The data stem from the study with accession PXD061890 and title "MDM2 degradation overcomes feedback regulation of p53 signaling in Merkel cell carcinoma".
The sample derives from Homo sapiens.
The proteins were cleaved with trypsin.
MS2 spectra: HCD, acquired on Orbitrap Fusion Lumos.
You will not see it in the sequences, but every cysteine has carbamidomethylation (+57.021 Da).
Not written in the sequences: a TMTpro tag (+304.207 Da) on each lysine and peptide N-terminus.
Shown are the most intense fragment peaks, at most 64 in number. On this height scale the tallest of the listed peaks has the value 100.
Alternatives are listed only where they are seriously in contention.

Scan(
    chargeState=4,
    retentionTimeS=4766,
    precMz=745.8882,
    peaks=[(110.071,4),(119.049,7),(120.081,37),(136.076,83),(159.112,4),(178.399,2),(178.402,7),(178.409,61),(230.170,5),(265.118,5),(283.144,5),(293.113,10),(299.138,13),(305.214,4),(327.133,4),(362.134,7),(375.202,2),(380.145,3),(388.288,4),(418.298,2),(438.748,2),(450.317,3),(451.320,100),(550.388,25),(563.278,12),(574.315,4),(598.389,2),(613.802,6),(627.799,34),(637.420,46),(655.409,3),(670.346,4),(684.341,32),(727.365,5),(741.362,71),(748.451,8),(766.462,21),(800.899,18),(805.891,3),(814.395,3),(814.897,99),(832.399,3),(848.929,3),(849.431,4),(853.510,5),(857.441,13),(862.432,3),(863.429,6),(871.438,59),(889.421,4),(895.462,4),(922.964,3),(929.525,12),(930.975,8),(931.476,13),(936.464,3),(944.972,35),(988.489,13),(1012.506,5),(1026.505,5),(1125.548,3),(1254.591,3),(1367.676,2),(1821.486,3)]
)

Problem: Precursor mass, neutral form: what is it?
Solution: From (m/z − 1.00728) × 4 we get 2979.524 Da.

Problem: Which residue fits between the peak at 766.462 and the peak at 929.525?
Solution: Observed 163.063, residue mass 163.063, matched to tyrosine (Y).

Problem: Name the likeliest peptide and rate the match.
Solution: GPDEEGVHEINFLFYYESVK
Assignment confidence: very strong, 99%

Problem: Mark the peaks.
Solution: H immonium 110.07 | F immonium 120.08 | Y immonium 136.08 | internal YE-CO 265.12 | internal YE 293.11 | internal YY-CO 299.14 | intact tag 305.21 | internal YY 327.13 | internal YES-H2O 362.13 | internal INF 375.20 | internal YES 380.15 | y1 451.32 | y2 550.39 | b8(2+) 563.28 | b3 574.32 | b9(2+) 627.80 | y3 637.42 | b10(2+) 684.34 | b11(2+) 741.36 | y4-H2O 748.45 | y4 766.46 | b12-H2O(2+) 805.89 | b5-H2O 814.40 | b12(2+) 814.90 | b5 832.40 | b13-H2O(2+) 862.43 | b13(2+) 871.44 | b6 889.42 | y5 929.53 | b14-NH3(2+) 936.46 | b14(2+) 944.97 | b7 988.49 | b15(2+) 1026.51 | b8 1125.55 | b9 1254.59 | b10 1367.68

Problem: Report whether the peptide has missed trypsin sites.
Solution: None present.

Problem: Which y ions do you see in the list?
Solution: y1, y2, y3, y4 and y5.

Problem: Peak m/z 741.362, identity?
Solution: m/z 741.362 is due to b11(2+), that is, the first 11 residues (GPDEEGVHEIN), charge 2+.